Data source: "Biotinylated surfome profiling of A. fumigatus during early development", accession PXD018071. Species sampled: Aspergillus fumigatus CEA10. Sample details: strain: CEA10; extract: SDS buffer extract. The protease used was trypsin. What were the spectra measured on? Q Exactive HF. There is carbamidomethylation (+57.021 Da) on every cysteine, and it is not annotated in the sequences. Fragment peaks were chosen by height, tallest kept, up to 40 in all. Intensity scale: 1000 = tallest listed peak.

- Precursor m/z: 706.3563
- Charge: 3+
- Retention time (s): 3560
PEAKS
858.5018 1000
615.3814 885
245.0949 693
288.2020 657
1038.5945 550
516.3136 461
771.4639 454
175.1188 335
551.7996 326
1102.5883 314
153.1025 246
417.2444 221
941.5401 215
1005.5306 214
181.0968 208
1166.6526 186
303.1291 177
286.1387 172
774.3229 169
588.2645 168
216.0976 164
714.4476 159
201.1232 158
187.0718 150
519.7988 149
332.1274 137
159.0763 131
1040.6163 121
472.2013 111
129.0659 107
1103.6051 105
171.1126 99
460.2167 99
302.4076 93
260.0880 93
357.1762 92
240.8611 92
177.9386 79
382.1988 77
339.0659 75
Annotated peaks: {"y1": 175.1188, "y2": 288.2020, "y3": 417.2444, "y4": 516.3136, "y5": 615.3814, "y6": 714.4476, "y7": 771.4639, "y8": 858.5018, "y9": 1005.5306, "y10": 1102.5883, "y10++": 551.7996, "b2": 187.0718, "b4": 357.1762, "b5": 472.2013, "b8": 774.3229, "y9-CH4SO": 941.5401, "y10-CH4SO": 1038.5945, "y10-CH4SO++": 519.7988, "y12-CH4SO": 1166.6526, "a2": 159.0763, "int(GA)": 129.0659, "int(IG)": 171.1126, "int(SQ)": 216.0976, "int(PM(+15.99))": 245.0949, "int(GDS)": 260.0880, "int(DIG)": 286.1387, "int(SSQ)": 303.1291, "int(PM(+15.99)S)": 332.1274}
Plausible peptides:
1. ADIGDSSQIGAPM(+15.99)SGVVVEIR (0.99)
Modified residues: oxidation on M13 | Theoretical neutral mass: 2116.0470 Da | Mass error: +0.0 ppm | Bonds covered: 14 of 20 | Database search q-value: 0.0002 | Source protein: Pyruvate carboxylase (KXV57_001557, A0A8H4IDC9) | Taxon: Aspergillus fumigatus